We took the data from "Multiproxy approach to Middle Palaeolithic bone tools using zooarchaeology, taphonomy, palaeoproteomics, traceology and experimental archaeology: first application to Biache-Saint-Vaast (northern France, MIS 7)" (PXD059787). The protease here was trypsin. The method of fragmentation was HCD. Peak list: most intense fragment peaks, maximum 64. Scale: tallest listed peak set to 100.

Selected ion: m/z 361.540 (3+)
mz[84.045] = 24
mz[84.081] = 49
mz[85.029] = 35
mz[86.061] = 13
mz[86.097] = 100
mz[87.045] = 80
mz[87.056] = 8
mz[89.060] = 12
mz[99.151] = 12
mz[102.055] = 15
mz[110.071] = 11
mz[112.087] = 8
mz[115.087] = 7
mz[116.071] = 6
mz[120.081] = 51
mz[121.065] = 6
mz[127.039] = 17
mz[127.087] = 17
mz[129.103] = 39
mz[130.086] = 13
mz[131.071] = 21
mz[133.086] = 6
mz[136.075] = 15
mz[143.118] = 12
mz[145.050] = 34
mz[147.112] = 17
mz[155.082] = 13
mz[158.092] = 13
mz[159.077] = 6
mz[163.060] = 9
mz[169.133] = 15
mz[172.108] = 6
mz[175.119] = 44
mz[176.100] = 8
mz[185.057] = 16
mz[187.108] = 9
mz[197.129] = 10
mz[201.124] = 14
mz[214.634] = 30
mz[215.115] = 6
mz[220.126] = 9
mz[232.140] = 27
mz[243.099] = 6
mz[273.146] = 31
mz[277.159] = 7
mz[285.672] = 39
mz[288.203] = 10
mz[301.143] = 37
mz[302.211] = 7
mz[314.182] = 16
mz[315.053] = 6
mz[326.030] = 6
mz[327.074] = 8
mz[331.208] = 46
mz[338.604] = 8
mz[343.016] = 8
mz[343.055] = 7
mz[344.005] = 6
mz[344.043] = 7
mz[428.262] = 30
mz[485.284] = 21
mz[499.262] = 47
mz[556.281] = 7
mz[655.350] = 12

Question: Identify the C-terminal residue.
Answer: R = arginine.

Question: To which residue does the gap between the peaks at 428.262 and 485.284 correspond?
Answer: The distance between the peaks is 57.022, which fits the residue mass of glycine (G), 57.021.

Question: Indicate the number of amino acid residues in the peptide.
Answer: 11 amino acid residues.

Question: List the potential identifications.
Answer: GLRGDVGPVGR [0.99]

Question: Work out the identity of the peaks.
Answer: 86.097 Imm-L/I | 112.087 Imm-R-NH3 | 143.118 a2 | 158.092 y1-NH3 | 175.119 y1 | 214.634 y4(2+) | 215.115 y2-NH3 | 232.140 y2 | 314.182 y3-NH3 | 331.208 y3 | 428.262 y4 | 485.284 y5 | 499.262 b5 | 655.350 b7